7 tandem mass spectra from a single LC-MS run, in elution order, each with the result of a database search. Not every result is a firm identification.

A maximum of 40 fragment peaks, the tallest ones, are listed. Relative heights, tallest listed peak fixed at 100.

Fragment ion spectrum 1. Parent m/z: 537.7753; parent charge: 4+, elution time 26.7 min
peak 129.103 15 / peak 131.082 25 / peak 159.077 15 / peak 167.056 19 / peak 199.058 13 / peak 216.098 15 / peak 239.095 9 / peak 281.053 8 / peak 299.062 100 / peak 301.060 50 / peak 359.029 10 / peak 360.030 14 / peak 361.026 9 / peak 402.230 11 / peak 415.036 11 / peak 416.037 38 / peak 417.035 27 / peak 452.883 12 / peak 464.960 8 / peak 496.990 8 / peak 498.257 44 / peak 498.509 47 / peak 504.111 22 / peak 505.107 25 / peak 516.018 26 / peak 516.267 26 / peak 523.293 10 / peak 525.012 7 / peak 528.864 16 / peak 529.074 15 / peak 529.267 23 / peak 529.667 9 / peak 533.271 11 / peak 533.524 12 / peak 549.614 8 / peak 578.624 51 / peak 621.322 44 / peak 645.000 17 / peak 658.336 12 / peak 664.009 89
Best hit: SAGAKSSGGREDLESSGLQRR
Match probability: 90%
Monoisotopic mass: 2147.0679 Da
Precursor neutral mass: 2147.072 Da
Assigned peaks: y7²⁺ at 402.23; y9²⁺ at 523.29; y15³⁺ at 549.61; y16³⁺ at 578.62; y17³⁺ at 621.32; y18³⁺ at 645.00; y19³⁺ at 664.01; y19⁴⁺ at 498.26; y20⁴⁺ at 516.02; b2 at 159.08; b3 at 216.10; a2 at 131.08; p-H2O⁴⁺ at 533.27; p-NH3⁴⁺ at 533.52; y19⁴⁺+i at 498.51; y20⁴⁺+i at 516.27

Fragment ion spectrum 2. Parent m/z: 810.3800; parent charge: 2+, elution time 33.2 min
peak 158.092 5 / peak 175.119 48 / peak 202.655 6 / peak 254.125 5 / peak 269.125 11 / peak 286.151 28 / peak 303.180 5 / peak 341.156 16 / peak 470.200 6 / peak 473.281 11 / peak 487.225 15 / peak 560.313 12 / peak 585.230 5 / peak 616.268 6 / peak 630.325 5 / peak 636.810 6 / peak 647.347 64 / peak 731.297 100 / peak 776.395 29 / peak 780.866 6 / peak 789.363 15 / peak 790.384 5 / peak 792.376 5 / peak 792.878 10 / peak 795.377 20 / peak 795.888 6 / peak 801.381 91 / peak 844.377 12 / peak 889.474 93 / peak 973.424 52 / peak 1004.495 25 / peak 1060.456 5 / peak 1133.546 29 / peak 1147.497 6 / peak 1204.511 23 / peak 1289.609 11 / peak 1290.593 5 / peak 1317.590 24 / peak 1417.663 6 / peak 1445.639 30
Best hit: (ac)-SSGGREDLESSGLQR
Match probability: 90%
Monoisotopic mass: 1618.7547 Da
Precursor neutral mass: 1618.745 Da
Assigned peaks: y1 at 175.12; y2 at 303.18; y4 at 473.28; y5 at 560.31; y6 at 647.35; y7 at 776.40; y8 at 889.47; y9 at 1004.50; y10 at 1133.55; b5 at 487.23; b6 at 616.27; b7 at 731.30; b8 at 844.38; b9 at 973.42; b10 at 1060.46; b11 at 1147.50; b12 at 1204.51; b13 at 1317.59; b14 at 1445.64; y1-NH3 at 158.09; y2-NH3 at 286.15; y6-NH3 at 630.33; y11-NH3²⁺ at 636.81; b5-NH3 at 470.20; a14 at 1417.66; p-H2O²⁺ at 801.38

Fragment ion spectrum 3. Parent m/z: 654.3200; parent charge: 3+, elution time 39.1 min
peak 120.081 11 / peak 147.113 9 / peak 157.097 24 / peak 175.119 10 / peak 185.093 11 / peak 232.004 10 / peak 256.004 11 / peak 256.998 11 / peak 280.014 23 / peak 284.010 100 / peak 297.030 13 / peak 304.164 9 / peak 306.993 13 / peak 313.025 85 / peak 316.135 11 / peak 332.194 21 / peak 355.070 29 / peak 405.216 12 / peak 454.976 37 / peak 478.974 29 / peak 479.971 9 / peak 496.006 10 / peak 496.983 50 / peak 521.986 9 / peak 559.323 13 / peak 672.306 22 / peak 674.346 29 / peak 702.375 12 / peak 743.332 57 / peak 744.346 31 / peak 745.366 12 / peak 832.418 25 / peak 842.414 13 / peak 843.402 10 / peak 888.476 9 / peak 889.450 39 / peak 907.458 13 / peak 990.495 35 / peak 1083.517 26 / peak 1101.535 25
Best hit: SPMVEQAVQTGSADNLNAK at M+1
Match probability: 90%
Monoisotopic mass: 1958.9368 Da
Precursor neutral mass: 1959.938 Da (M+1 peak)
Assigned peaks: y1 at 147.11; y3 at 332.19; y5 at 559.32; y6 at 674.35; y8 at 832.42; y9 at 889.45; y10 at 990.50; b2 at 185.09; b3 at 316.14; b6 at 672.31; b7 at 743.33; b8 at 842.41; y11-NH3 at 1101.54; a2 at 157.10

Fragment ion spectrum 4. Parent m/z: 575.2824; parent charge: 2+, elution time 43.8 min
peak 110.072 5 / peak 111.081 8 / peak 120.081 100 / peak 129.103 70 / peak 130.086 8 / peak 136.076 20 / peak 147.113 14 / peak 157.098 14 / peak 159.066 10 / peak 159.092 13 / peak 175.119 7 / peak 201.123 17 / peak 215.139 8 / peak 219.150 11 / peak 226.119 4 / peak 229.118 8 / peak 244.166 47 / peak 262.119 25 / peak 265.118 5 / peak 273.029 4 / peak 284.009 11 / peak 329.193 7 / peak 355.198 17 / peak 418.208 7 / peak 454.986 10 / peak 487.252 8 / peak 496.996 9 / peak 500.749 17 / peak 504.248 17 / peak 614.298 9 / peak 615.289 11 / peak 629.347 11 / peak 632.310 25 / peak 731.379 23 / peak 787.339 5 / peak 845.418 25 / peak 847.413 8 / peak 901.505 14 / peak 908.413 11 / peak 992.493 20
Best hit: GVFNVQMEPK at M+1
Match probability: 90%
Monoisotopic mass: 1147.5696 Da
Precursor neutral mass: 1148.550 Da (M+1 peak)
Assigned peaks: y1 at 147.11; y2 at 244.17; y4 at 504.25; y5 at 632.31; y6 at 731.38; y7 at 845.42; y8 at 992.49; b2 at 157.10; b4 at 418.21; y1-NH3 at 130.09; y3-H2O at 355.20; y5-H2O at 614.30; y5-NH3 at 615.29; a2 at 129.10; FN internal at 262.12; imm(F) at 120.08

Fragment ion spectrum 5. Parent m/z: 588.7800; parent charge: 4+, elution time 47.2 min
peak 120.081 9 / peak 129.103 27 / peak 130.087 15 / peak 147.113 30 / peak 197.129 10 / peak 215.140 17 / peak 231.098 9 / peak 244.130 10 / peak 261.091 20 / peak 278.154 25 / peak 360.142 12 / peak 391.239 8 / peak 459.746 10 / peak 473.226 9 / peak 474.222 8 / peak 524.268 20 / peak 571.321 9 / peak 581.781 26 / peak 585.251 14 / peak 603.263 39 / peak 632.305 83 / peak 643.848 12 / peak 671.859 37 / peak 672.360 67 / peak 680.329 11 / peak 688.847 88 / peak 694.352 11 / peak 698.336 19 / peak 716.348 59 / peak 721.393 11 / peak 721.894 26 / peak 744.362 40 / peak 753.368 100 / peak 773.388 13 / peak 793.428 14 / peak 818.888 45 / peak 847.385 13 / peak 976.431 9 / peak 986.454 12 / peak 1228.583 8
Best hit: DKTEELMELTDEQRNELMK
Match probability: 99%
Monoisotopic mass: 2351.0985 Da
Precursor neutral mass: 2351.091 Da
Assigned peaks: y1 at 147.11; y2 at 278.15; y3 at 391.24; y7²⁺ at 459.75; y8²⁺ at 524.27; y9²⁺ at 581.78; y10²⁺ at 632.31; y11²⁺ at 688.85; y12²⁺ at 753.37; y13²⁺ at 818.89; b2 at 244.13; b4 at 474.22; b5 at 603.26; b6 at 716.35; b7 at 847.39; b8 at 976.43; y1-H2O at 129.10; y1-NH3 at 130.09; y11-NH3²⁺ at 680.33; y12-H2O²⁺ at 744.36; b5-H2O at 585.25; b6-H2O at 698.34; LT-H2O internal at 197.13; LT internal at 215.14; TE internal at 231.10; ME internal at 261.09; TEE internal at 360.14; TEEL internal at 473.23

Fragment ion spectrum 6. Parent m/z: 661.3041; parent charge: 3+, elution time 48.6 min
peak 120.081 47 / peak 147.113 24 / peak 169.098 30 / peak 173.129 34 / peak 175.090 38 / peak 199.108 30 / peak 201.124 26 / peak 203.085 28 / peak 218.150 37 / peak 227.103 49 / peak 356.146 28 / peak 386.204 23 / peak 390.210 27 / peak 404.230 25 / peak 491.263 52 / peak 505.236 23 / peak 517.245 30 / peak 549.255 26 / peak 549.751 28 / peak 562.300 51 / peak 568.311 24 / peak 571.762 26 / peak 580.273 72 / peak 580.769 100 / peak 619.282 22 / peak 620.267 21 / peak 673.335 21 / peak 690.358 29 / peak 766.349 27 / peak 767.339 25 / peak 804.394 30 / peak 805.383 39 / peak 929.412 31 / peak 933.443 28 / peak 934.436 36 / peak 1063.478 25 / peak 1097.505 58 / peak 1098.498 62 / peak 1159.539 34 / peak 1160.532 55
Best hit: MASNIFGTPEEN(deam)QASWAK
Match probability: 95%
Monoisotopic mass: 1980.8887 Da
Precursor neutral mass: 1980.890 Da
Assigned peaks: y1 at 147.11; y2 at 218.15; y3 at 404.23; y4 at 491.26; y5 at 562.30; y6 at 690.36; y7 at 805.38; y8 at 934.44; y9 at 1063.48; y10 at 1160.53; y10²⁺ at 580.77; b2 at 203.09; b5 at 517.25; y2-NH3 at 201.12; y6-NH3 at 673.34; y10-H2O²⁺ at 571.76; a2 at 175.09; TP internal at 199.11; PE internal at 227.10; PEE internal at 356.15; ASNI internal at 386.20; imm(F) at 120.08

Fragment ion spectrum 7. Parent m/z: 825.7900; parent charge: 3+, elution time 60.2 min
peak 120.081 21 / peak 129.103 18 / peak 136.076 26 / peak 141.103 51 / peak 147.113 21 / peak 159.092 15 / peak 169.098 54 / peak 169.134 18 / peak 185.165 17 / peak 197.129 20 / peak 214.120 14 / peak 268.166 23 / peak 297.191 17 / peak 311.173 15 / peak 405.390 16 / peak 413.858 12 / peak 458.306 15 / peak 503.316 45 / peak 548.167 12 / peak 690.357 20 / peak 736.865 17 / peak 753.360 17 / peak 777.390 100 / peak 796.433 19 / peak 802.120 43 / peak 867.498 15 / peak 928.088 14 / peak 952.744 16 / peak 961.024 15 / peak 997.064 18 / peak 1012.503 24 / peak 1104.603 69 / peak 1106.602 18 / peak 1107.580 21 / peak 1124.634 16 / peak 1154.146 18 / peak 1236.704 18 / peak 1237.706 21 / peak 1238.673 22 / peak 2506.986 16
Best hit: APVNTAELTDLLIQ(deam)QNHIGSVIK
Match probability: 45%
Lower-ranked matches: APVNTAELTDLLIQQ(deam)NHIGSVIK [35%]; APVNTAELTDLLIQQN(deam)HIGSVIK [5%]
Same sequence; the site is what is uncertain.
Precursor neutral mass: 2474.348 Da
Assigned peaks (best match): y1 at 147.11; y5 at 503.32; y8 at 867.50; y10 at 1124.63; y11 at 1237.71; y18²⁺ at 997.06; y20²⁺ at 1104.60; y21²⁺ at 1154.15; b2 at 169.10; b3 at 268.17; b8 at 796.43; b10 at 1012.50; b12 at 1238.67; y1-H2O at 129.10; y10-H2O at 1106.60; b11-H2O at 1107.58; a2 at 141.10; PV-CO internal at 169.13; PV internal at 197.13; VN internal at 214.12; PVN internal at 311.17

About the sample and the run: The analysed material came from Homo sapiens. Proteins were proteolysed with trypsin. Peptides were fragmented with HCD.